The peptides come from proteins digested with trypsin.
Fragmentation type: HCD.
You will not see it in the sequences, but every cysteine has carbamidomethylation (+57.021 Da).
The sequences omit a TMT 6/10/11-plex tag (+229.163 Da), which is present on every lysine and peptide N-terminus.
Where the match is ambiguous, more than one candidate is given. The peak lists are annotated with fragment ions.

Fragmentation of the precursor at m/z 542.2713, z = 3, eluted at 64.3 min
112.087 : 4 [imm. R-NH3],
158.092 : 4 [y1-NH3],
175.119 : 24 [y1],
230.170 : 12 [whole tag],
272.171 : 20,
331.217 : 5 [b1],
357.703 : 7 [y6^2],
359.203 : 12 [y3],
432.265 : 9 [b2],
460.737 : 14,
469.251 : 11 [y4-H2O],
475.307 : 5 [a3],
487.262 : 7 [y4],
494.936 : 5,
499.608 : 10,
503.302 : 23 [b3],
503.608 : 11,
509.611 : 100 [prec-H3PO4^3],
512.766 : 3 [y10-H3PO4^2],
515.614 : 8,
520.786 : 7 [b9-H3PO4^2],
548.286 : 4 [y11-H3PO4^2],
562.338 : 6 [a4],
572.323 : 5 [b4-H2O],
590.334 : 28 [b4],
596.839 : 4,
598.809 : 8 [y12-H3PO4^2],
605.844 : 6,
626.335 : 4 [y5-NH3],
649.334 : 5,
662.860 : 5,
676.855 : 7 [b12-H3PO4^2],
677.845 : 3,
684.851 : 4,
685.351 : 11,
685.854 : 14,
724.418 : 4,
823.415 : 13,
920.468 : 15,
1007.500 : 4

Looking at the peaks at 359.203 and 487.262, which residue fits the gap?
Subtraction gives 128.059, which matches the residue mass of glutamine (Q) (128.059).

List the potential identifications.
{"TTASPGS[Phospho]ARQPSR": "good, 95%"}

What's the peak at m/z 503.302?
It is b3 at m/z 503.302: the first 3 residues (TTA), charge 1+.